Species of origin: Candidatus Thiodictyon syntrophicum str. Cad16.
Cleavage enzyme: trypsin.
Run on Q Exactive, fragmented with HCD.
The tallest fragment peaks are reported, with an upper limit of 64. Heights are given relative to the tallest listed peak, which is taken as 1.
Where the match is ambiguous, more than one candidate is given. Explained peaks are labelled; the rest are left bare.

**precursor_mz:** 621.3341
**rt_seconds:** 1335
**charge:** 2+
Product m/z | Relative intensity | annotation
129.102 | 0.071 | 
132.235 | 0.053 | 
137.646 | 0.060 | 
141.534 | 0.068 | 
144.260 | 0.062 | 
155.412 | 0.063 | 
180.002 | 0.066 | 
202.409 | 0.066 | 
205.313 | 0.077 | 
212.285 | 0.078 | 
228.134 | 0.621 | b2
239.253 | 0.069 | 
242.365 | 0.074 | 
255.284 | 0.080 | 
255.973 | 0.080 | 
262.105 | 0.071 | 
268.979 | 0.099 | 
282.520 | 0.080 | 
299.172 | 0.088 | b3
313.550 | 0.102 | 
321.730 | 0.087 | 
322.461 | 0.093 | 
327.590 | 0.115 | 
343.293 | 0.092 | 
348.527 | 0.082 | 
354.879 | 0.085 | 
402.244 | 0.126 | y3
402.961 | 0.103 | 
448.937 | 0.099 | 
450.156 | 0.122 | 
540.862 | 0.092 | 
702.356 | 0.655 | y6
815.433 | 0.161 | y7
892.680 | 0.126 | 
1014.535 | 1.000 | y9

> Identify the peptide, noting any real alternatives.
{"VQAQIQGDQVR": "almost certain"}

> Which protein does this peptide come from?
Nucleotide-binding protein THSYN_14460 (THSYN_14460, A0A2K8U8Z4), residues 118 to 128.